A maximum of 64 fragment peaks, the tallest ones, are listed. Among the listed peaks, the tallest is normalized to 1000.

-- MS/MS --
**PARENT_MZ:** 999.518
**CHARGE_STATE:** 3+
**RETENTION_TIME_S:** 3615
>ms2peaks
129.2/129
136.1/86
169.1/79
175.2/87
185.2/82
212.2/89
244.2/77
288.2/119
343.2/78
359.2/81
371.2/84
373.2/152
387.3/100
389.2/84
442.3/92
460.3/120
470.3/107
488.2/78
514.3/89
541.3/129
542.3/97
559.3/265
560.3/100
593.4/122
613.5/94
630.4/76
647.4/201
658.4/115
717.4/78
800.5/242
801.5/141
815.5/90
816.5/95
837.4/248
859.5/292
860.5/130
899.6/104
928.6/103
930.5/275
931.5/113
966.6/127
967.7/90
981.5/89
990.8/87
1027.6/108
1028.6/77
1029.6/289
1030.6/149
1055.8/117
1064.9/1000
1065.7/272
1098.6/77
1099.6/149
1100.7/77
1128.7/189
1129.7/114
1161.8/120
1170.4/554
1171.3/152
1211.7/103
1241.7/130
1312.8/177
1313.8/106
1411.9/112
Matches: {"VGDTDAVPNPPANSHLVALVVAPDSSLNAR": "99%"}
Monoisotopic mass: 2995.5363 Da | Bonds covered: 15 of 29 | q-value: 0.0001 | From protein: Uncharacterized protein (A0A913WQA6) | Order taken from the database: V1-T4, P8-N9, P10-L16, P23-D24, S26-A29
Assigned peaks: y21²⁺ 1064.9, y23²⁺ 1170.4, y8 859.5, y10 1029.6, y9 930.5, b6 559.3, y25³⁺ 837.4, y6 647.4, y11 1128.7, y13 1312.8, b4 373.2, y10+i 1030.6, y8+i 860.5, y12 1241.7, b6-H2O 541.3, a2 129.2, b10 or y29³⁺ 966.6, a5 460.3, y21-H2O²⁺ 1055.8, b7 658.4, y11+i 1129.7, y9+i 931.5, y14 1411.9, b5-H2O 470.3, y13+i 1313.8, y5 560.3, y1 175.2, y3-NH3 343.2, b5 488.2, a3 244.2

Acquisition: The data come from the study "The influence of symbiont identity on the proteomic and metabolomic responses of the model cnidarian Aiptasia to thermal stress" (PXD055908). Sample from Exaiptasia diaphana. Recorded for this sample: material: host tissue fraction (symbionts removed). For digestion, trypsin was used. The instrument in this experiment was Orbitrap Fusion Lumos; ions were fragmented by HCD. Low-resolution MS/MS; allow 0.5 m/z on fragment masses.